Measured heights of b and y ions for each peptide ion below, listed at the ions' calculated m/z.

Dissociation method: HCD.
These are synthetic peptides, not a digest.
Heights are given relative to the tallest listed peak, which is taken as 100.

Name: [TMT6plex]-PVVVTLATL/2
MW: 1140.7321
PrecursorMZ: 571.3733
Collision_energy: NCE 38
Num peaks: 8
132.102 10 y1
233.150 37 y2
426.291 25 b2
525.360 59 b3
624.428 60 b4
725.476 100 b5
838.560 33 b6
909.597 19 b7

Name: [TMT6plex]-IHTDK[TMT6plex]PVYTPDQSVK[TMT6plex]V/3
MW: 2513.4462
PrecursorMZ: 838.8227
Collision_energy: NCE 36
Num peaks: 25
343.254 57 b1
475.344 57 y2
480.313 27 b2
501.295 9 y7^2
527.326 41 b5^2
574.413 19 y3
575.853 17 b6^2
581.361 11 b3
625.387 74 b7^2
661.445 27 y4
696.388 81 b4
706.919 48 b8^2
757.443 50 b9^2
789.503 54 y5
863.482 41 b11^2
904.530 11 y6
910.040 61 y12^2
927.512 8 b12^2
1001.583 100 y7
1018.077 11 y14^2
1053.646 10 b5
1086.607 36 y15^2
1102.631 27 y8
1265.694 15 y9
1461.815 15 y11

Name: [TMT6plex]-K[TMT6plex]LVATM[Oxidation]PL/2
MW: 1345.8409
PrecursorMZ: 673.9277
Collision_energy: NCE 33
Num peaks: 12
229.155 100 y2
376.190 7 y3
435.812 15 b4^2
486.336 54 b5^2
559.854 81 b6^2
587.428 5 b1
608.380 2 b7^2
700.512 4 b2
799.581 6 b3
870.618 7 b4
971.665 10 b5
1118.701 9 b6

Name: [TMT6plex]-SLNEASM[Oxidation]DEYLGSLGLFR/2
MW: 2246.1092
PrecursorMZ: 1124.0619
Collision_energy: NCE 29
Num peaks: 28
175.119 29 y1
317.202 35 b1
322.187 10 y2
430.286 31 b2
435.271 5 y3
492.293 16 y4
544.329 31 b3
605.377 10 y5
673.372 68 b4
692.409 7 y6
744.409 50 b5
749.430 30 y7
831.441 23 b6
862.515 16 y8
978.476 8 b7
1025.578 39 y9
1154.620 100 y10
1222.546 19 b9
1269.647 22 y11
1385.609 14 b10
1416.683 6 y12
1498.693 16 b11
1503.715 16 y13
1555.715 4 b12
1574.752 21 y14
1703.795 8 y15
1817.837 10 y16
1930.922 5 y17

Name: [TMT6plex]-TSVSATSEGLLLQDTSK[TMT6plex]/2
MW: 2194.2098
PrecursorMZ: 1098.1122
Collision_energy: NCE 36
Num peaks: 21
331.218 17 b1
376.276 49 y1
418.250 37 b2
463.308 32 y2
517.318 52 b3
564.355 100 y3
604.350 40 b4
675.387 44 b5
679.382 32 y4
776.435 29 b6
807.441 47 y5
863.467 11 b7
920.525 49 y6
992.510 17 b8
1033.609 42 y7
1049.531 33 b9
1162.615 48 b10
1275.699 33 b11
1388.783 16 b12
1419.789 14 y11
1631.869 16 b14

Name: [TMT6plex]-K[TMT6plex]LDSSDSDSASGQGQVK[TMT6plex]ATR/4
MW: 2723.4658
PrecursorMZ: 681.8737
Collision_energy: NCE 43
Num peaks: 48
175.119 35 y1
276.167 6 y2
294.218 15 b1^2
347.204 11 y3
350.760 7 b2^2
352.734 3 y4^2
402.269 4 y5^2
408.273 100 b3^2
451.789 9 b4^2
466.298 2 y6^2
494.809 7 y7^2
495.305 9 b5^2
552.819 54 b6^2
558.838 3 y8^2
587.349 12 y9^2
587.428 4 b1
596.335 8 b7^2
630.865 10 y10^2
653.848 62 b8^2
666.383 7 y11^2
697.364 27 b9^2
704.462 6 y4
709.899 24 y12^2
732.883 12 b10^2
767.413 8 y13^2
776.399 5 b11^2
803.530 4 y5
804.909 3 b12^2
810.929 10 y14^2
815.539 5 b3
850.792 6 b19^3
868.442 2 y15^2
868.939 3 b13^2
897.450 2 b14^2
911.958 3 y16^2
931.589 1 y6
955.474 8 y17^2
988.610 8 y7
989.603 3 b5
1012.988 2 y18^2
1069.530 2 y19^2
1104.630 4 b6
1173.690 5 y9
1260.722 6 y10
1306.689 2 b8
1331.759 1 y11
1418.791 2 y12
1464.758 2 b10